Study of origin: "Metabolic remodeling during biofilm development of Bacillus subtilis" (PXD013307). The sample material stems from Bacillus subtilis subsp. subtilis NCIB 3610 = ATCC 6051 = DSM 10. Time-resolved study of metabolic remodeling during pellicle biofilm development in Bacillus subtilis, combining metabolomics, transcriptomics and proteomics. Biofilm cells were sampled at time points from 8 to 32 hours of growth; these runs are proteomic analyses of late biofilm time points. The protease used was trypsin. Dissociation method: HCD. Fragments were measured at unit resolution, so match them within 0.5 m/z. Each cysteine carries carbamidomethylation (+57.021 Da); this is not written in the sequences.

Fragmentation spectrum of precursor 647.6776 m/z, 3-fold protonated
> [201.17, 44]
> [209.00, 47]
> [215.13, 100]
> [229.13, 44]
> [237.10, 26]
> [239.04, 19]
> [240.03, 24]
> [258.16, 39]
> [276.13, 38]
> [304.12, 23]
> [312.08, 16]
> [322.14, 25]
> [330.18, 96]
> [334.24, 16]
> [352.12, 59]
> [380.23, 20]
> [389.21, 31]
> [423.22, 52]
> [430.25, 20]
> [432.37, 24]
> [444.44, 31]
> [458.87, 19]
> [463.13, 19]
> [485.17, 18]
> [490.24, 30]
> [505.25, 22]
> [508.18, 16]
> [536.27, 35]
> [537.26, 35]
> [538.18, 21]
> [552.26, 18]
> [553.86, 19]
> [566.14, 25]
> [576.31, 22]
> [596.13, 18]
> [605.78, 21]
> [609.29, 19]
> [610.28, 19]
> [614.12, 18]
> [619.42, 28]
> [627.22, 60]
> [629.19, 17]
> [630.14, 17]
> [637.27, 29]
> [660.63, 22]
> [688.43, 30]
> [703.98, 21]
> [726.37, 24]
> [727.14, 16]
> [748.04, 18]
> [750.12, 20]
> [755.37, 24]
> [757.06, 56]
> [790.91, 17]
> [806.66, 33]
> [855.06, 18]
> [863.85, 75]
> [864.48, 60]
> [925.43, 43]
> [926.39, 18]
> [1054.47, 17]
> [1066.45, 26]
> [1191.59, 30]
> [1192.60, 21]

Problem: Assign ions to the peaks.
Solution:
mz,ion
215.13,b2
258.16,y2-H2O
276.13,y2
312.08,b3-H2O
330.18,b3
352.12,y9 3+
389.21,y3
444.44,b8 2+
463.13,y8 2+
490.24,y4
505.25,y13 3+
537.26,b10 2+
566.14,b5
576.31,y15 3+
609.29,y5-H2O or a6
610.28,y5-NH3
614.12,y16 3+
627.22,y5
637.27,b6
688.43,y12 2+
726.37,b13 2+
748.04,y13-H2O 2+
755.37,y6
757.06,y13 2+
806.66,y14 2+
855.06,y15-H2O 2+
863.85,y15 2+
925.43,y8
926.39,y8 13C
1054.47,y9
1191.59,y10
1192.60,y10 13C

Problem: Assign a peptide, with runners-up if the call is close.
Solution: {"TLDVHALHEGIQHTIEK": "99%"}

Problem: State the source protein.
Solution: Toxin YxiD (yxiD, P42296), residues 3 to 19.

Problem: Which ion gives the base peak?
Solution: That's b2 at m/z 215.13, in other words the first 2 residues (TL), charge 1+.